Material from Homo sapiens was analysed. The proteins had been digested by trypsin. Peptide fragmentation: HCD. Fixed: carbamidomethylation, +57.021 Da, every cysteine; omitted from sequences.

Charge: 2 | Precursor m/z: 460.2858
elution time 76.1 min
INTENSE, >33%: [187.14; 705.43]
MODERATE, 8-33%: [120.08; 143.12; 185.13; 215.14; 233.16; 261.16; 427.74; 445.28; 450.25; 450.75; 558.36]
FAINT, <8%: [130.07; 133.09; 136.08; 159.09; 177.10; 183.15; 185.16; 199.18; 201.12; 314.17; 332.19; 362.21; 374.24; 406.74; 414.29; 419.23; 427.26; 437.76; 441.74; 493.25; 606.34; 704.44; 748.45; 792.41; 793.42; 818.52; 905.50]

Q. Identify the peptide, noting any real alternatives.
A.
#1 TLFILFR[+10.0083], very high

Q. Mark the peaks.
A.
| m/z | ion |
|---|---|
| 185.13 | y1 |
| 332.19 | y2 |
| 445.28 | y3 |
| 558.36 | y4 |
| 705.43 | y5 |
| 818.52 | y6 |
| 215.14 | b2 |
| 362.21 | b3 |
| 187.14 | a2 |
| 233.16 | int LF-CO |
| 261.16 | int LF |
| 374.24 | int LFI |
| 120.08 | imm F |

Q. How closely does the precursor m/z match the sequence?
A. Calculation gives m/z 460.2856, hence an error of +0.4 ppm.